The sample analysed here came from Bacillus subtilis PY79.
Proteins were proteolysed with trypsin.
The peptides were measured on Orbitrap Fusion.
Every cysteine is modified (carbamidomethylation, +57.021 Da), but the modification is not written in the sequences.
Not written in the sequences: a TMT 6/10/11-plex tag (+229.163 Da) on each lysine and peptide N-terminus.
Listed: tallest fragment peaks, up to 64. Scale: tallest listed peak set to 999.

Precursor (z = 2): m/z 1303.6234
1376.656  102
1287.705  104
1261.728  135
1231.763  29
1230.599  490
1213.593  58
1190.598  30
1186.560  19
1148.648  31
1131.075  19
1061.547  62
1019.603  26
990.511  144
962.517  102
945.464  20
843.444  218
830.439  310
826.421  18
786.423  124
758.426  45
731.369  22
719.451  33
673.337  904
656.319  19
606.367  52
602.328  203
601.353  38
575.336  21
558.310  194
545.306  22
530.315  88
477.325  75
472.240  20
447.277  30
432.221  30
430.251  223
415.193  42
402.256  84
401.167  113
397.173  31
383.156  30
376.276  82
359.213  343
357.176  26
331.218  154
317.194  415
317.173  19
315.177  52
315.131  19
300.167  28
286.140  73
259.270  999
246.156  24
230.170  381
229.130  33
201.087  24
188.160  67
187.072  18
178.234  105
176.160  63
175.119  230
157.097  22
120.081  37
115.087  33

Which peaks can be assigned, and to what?
| m/z | ion |
|---|---|
| 175.119 | y1 +R |
| 246.156 | y2 +A |
| 317.194 | y3 +A |
| 432.221 | y4 +D |
| 545.306 | y5 +L |
| 602.328 | y6 +G |
| 731.369 | y7 +E |
| 830.439 | y8 +V |
| 945.464 | y9 +D |
| 1230.599 | y12 +PTS |
| 359.213 | b1 +E |
| 430.251 | b2 +A |
| 558.310 | b3 +Q |
| 673.337 | b4 +D |
| 786.423 | b5 +L |
| 843.444 | b6 +G |
| 990.511 | b7 +F |
| 1061.547 | b8 +A |
| 1190.598 | b9 +E |
| 1376.656 | b11 +AD |
| 229.130 | y2-17 |
| 300.167 | y3-17 |
| 415.193 | y4-17 |
| 826.421 | b6-17 |
| 331.218 | a1 |
| 402.256 | a2 |
| 530.315 | a3 |
| 758.426 | a5 |
| 962.517 | a7 |
| 187.072 | internal AD |
| 201.087 | internal AE |
| 286.140 | internal DLG |
| 315.131 | internal AQD |
| 357.176 | internal QDL |
| 401.167 | internal DPTS |
| 120.081 | Imm-F |
| 230.170 | tag ion |

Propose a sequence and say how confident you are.
1) EAQDLGFAEADPTSDVEGLDAAR [very high]

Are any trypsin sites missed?
None present.

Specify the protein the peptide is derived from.
Homoserine dehydrogenase (hom, P19582), residues 182 to 204.

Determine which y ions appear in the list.
y1, y2, y3, y4, y5, y6, y7, y8, y9 and y12.

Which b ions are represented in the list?
b1, b2, b3, b4, b5, b6, b7, b8, b9 and b11.